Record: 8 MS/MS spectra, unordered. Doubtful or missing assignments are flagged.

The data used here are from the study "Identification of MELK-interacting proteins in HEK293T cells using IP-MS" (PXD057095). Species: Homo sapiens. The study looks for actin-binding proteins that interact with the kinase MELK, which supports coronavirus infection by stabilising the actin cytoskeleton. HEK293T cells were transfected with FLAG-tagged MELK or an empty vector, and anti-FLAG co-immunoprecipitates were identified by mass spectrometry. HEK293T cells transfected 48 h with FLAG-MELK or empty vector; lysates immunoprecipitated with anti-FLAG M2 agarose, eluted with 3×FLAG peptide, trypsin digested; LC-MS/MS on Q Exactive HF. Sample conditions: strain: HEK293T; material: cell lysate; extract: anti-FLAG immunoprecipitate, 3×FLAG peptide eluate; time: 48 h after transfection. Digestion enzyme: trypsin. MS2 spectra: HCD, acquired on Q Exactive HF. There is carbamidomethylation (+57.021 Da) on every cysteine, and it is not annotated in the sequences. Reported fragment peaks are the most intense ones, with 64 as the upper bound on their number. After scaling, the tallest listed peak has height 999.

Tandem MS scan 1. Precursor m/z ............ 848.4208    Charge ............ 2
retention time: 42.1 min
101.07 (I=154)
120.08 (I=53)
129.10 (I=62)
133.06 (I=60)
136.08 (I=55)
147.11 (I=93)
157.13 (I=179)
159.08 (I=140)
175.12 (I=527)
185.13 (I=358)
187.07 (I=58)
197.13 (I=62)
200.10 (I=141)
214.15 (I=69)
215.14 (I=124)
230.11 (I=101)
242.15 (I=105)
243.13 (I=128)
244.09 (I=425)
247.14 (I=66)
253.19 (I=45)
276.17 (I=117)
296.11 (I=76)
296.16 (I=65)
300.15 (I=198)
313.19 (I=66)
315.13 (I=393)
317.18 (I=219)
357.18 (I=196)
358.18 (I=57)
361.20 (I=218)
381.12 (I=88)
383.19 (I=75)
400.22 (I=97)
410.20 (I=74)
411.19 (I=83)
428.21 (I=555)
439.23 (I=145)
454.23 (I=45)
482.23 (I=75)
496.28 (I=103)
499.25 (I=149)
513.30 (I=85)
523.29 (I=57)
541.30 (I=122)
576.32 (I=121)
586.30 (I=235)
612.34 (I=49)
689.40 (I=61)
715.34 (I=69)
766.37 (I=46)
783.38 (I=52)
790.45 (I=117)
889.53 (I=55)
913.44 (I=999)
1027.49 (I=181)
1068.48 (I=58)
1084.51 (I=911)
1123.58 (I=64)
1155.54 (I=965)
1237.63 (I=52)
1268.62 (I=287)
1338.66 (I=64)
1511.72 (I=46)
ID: SAAQTNSM(ox)VTLGCLVK - good
Labelled peaks:
| m/z | ion |
|---|---|
| 147.11 | y1 |
| 576.32 | y5 |
| 689.40 | y6 |
| 790.45 | y7 |
| 1123.58 | y10 |
| 1237.63 | y11 |
| 1338.66 | y12 |
| 159.08 | b2 |
| 230.11 | b3 |
| 358.18 | b4 |
| 129.10 | y1-18 |
| 101.07 | immonium Q |

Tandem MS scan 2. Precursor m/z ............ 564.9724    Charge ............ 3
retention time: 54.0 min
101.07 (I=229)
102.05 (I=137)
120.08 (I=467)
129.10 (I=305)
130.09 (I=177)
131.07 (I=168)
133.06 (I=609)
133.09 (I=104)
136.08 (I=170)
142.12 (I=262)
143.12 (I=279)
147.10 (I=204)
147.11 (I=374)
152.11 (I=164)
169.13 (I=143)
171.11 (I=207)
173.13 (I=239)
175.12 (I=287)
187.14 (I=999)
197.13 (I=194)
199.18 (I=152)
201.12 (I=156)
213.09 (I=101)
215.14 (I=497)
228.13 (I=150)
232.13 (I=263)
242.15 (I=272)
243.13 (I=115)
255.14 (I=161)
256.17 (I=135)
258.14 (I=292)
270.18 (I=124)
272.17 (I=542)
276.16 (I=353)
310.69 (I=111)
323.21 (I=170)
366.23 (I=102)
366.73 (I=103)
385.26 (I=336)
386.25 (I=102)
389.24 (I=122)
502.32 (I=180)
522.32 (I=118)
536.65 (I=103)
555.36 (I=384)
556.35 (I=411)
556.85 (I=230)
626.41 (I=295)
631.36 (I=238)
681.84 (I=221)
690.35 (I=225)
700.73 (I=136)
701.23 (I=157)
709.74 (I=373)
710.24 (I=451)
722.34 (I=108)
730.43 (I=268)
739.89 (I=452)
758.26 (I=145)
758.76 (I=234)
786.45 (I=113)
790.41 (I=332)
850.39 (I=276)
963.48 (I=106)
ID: LTVQEEQIVELIEK with a sodium ion in place of a proton (+21.982 Da) (unlocalised) - good
Labelled peaks:
| m/z | ion |
|---|---|
| 147.11 | y1 |
| 276.16 | y2 |
| 389.24 | y3 |
| 502.32 | y4 |
| 631.36 | y5 |
| 730.43 | y6 |
| 690.35 | y11^2+ |
| 739.89 | y12^2+ |
| 790.41 | y13^2+ |
| 215.14 | b2 |
| 722.34 | b6 |
| 850.39 | b7 |
| 963.48 | b8 |
| 129.10 | y1-18 |
| 130.09 | y1-17 |
| 258.14 | y2-18 |
| 681.84 | y11-17^2+ |
| 197.13 | b2-18 |
| 187.14 | a2 |
| 101.07 | immonium Q |
| 102.05 | immonium E |

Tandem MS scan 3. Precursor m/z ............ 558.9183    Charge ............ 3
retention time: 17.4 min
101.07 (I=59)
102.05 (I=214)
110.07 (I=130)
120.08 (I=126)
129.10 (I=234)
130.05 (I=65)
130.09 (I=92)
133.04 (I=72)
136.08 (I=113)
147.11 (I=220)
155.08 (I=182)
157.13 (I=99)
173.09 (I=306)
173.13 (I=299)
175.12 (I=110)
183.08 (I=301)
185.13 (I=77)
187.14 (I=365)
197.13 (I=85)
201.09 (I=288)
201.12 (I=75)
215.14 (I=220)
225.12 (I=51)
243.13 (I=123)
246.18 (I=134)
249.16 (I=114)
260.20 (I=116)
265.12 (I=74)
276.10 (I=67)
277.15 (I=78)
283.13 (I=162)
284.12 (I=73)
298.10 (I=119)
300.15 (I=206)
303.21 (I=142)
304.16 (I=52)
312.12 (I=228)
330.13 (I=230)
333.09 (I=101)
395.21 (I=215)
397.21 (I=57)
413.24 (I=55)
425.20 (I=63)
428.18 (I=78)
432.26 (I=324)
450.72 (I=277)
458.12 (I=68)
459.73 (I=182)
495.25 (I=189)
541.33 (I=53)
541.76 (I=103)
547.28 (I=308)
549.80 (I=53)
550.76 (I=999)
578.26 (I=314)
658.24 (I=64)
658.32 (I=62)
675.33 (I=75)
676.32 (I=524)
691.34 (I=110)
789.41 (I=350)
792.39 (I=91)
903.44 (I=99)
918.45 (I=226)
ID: SLCHCPGATIGCDVK - good
Labelled peaks:
| m/z | ion |
|---|---|
| 147.11 | y1 |
| 246.18 | y2 |
| 578.26 | y5 |
| 691.34 | y6 |
| 792.39 | y7 |
| 201.12 | b2 |
| 658.24 | b5 |
| 129.10 | y1-18 |
| 130.09 | y1-17 |
| 173.13 | a2 |
| 110.07 | immonium H |
| 133.04 | immonium C(cam) |

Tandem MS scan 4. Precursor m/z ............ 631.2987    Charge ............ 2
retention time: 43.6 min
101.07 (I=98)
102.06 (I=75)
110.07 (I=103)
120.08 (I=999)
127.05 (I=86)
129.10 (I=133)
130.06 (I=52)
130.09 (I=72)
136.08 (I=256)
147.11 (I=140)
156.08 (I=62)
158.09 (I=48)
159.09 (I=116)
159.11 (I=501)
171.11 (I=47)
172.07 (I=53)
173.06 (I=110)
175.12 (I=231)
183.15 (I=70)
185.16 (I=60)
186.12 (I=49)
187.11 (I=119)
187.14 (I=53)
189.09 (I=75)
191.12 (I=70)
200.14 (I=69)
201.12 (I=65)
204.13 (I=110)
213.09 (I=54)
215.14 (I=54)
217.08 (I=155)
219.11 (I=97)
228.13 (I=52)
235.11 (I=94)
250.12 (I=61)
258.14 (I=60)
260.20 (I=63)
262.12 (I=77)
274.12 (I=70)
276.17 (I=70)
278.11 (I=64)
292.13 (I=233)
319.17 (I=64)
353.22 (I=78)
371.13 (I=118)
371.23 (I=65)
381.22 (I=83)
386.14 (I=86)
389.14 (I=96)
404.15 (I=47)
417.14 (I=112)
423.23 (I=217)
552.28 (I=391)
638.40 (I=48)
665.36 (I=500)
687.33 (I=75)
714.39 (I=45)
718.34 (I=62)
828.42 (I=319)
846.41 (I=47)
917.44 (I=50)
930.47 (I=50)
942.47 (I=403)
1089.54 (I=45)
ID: GN(deam)FNYIEFTR - good
Labelled peaks:
| m/z | ion |
|---|---|
| 175.12 | y1 |
| 276.17 | y2 |
| 423.23 | y3 |
| 552.28 | y4 |
| 665.36 | y5 |
| 828.42 | y6 |
| 942.47 | y7 |
| 1089.54 | y8 |
| 173.06 | b2 |
| 158.09 | y1-17 |
| 417.14 | b4-17 |
| 292.13 | a3 |
| 250.12 | int. NY-28 |
| 262.12 | int. FN |
| 278.11 | int. NY |
| 102.06 | immonium E |
| 120.08 | immonium F |
| 136.08 | immonium Y |

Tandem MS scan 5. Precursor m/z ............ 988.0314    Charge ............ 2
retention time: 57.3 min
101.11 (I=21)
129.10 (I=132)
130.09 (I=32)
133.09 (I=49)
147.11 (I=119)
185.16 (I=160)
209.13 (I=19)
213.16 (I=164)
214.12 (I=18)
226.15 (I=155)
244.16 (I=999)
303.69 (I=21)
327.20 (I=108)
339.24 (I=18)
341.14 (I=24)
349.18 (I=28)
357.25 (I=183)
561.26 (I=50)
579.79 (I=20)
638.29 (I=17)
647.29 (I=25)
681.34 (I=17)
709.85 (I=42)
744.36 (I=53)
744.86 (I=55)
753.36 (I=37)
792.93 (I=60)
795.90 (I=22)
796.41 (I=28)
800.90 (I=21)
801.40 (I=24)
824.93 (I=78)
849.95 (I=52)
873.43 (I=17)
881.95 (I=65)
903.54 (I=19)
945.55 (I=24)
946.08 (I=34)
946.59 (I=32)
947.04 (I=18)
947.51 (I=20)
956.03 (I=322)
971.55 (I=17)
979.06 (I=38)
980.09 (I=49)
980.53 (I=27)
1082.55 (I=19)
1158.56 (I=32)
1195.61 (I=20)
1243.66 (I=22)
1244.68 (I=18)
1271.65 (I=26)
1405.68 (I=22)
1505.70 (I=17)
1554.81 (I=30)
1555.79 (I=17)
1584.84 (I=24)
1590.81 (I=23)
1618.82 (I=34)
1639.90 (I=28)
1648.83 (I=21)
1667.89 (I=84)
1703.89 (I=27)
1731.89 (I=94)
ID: LVNPDQLLNEIM(ox)SILPK with a sodium ion in place of a proton (+21.982 Da) (unlocalised) - good
Labelled peaks:
| m/z | ion |
|---|---|
| 147.11 | y1 |
| 244.16 | y2 |
| 357.25 | y3 |
| 1082.55 | y9 |
| 1195.61 | y10 |
| 1648.83 | y14 |
| 824.93 | y14^2+ |
| 881.95 | y15^2+ |
| 213.16 | b2 |
| 327.20 | b3 |
| 1158.56 | b10 |
| 1271.65 | b11 |
| 1505.70 | b13 |
| 1618.82 | b14 |
| 1731.89 | b15 |
| 129.10 | y1-18 |
| 130.09 | y1-17 |
| 226.15 | y2-18 |
| 339.24 | y3-18 |
| 792.93 | y14-64^2+ |
| 849.95 | y15-64^2+ |
| 873.43 | y15-17^2+ |
| 1554.81 | b14-64 |
| 1667.89 | b15-64 |
| 185.16 | a2 |
| 1243.66 | a11 |
| 1590.81 | a14 |
| 1703.89 | a15 |
| 956.03 | p-64^2+ |
| 214.12 | int. VN |
| 341.14 | int. PDQ |
| 101.11 | immonium K |

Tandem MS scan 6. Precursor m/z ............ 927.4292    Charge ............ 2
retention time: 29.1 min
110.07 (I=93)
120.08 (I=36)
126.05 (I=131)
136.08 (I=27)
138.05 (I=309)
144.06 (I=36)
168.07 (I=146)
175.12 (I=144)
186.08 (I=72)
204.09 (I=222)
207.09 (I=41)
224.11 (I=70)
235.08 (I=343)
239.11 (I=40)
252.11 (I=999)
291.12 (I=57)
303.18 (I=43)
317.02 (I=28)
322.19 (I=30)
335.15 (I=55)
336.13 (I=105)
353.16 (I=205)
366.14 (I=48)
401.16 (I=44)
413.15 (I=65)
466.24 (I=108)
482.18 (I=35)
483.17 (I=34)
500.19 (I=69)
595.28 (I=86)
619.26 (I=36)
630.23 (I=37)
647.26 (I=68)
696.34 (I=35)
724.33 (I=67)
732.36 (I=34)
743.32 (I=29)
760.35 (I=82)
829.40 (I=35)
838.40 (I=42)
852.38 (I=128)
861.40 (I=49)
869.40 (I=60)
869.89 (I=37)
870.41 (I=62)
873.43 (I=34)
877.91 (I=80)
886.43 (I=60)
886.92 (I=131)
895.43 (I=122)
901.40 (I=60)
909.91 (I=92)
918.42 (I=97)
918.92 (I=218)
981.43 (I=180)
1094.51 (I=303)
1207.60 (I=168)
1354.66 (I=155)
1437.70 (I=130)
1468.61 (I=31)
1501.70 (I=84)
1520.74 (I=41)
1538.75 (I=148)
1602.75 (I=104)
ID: NHTM(ox)FILEQEEYQR - firm
Labelled peaks:
| m/z | ion |
|---|---|
| 175.12 | y1 |
| 303.18 | y2 |
| 466.24 | y3 |
| 595.28 | y4 |
| 724.33 | y5 |
| 852.38 | y6 |
| 981.43 | y7 |
| 1094.51 | y8 |
| 1207.60 | y9 |
| 1354.66 | y10 |
| 1501.70 | y11 |
| 1602.75 | y12 |
| 870.41 | y13^2+ |
| 252.11 | b2 |
| 353.16 | b3 |
| 647.26 | b5 |
| 760.35 | b6 |
| 873.43 | b7 |
| 1437.70 | y11-64 |
| 1538.75 | y12-64 |
| 838.40 | y13-64^2+ |
| 861.40 | y13-18^2+ |
| 235.08 | b2-17 |
| 335.15 | b3-18 |
| 336.13 | b3-17 |
| 482.18 | b4-18 |
| 483.17 | b4-17 |
| 630.23 | b5-17 |
| 696.34 | b6-64 |
| 743.32 | b6-17 |
| 224.11 | a2 |
| 619.26 | a5 |
| 895.43 | p-64^2+ |
| 918.42 | p-18^2+ |
| 918.92 | p-17^2+ |
| 239.11 | int. HT |
| 110.07 | immonium H |
| 120.08 | immonium F |
| 136.08 | immonium Y |

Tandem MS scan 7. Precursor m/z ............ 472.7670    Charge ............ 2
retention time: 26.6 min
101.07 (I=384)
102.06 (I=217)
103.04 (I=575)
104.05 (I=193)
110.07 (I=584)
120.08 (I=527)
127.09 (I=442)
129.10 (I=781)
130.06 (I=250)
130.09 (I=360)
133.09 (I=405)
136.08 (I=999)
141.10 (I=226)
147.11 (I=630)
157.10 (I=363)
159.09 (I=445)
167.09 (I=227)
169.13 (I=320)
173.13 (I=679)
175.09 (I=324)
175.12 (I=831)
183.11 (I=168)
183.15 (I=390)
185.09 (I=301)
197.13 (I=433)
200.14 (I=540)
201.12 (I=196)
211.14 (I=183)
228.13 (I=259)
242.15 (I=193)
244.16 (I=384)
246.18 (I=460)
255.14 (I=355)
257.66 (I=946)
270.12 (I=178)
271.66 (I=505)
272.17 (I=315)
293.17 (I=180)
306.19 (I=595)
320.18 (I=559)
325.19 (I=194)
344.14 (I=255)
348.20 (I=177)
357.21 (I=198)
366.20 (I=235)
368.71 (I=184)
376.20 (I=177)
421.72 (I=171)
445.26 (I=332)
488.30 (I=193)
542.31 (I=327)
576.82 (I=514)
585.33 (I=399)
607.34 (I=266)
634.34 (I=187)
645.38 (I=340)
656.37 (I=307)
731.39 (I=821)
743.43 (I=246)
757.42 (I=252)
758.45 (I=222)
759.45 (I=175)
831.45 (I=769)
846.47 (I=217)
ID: IN(deam)DIIEVK - fair
Labelled peaks:
| m/z | ion |
|---|---|
| 147.11 | y1 |
| 246.18 | y2 |
| 488.30 | y4 |
| 831.45 | y7 |
| 344.14 | b3 |
| 129.10 | y1-18 |
| 130.09 | y1-17 |
| 357.21 | y3-18 |
| 201.12 | a2 |
| 102.06 | immonium E |

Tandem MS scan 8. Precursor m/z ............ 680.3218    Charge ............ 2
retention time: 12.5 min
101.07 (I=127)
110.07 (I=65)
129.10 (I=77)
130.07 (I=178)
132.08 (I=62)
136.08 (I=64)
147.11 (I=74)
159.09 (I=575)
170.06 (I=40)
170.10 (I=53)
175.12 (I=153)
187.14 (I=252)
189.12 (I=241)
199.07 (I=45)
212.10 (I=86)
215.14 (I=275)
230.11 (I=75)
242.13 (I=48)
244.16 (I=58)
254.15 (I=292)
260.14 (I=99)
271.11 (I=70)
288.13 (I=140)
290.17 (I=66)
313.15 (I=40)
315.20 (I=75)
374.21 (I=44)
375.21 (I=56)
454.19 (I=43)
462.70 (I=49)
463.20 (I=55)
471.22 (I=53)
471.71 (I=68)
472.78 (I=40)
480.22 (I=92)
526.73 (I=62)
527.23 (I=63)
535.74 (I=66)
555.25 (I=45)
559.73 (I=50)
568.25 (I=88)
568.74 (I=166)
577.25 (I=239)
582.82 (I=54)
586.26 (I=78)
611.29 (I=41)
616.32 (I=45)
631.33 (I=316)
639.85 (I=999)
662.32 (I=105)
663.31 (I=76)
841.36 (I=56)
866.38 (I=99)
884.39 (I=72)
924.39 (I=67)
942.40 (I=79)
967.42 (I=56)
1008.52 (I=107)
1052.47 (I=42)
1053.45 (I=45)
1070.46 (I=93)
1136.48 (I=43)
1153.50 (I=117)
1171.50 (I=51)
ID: WTSQHSNTQTLG - fair
Labelled peaks:
| m/z | ion |
|---|---|
| 189.12 | y2 |
| 290.17 | y3 |
| 288.13 | b2 |
| 841.36 | b7 |
| 942.40 | b8 |
| 471.71 | b8^2+ |
| 1070.46 | b9 |
| 535.74 | b9^2+ |
| 1171.50 | b10 |
| 586.26 | b10^2+ |
| 924.39 | b8-18 |
| 462.70 | b8-18^2+ |
| 463.20 | b8-17^2+ |
| 1052.47 | b9-18 |
| 1053.45 | b9-17 |
| 526.73 | b9-18^2+ |
| 527.23 | b9-17^2+ |
| 1153.50 | b10-18 |
| 577.25 | b10-18^2+ |
| 260.14 | a2 |
| 101.07 | immonium Q |
| 110.07 | immonium H |
| 159.09 | immonium W |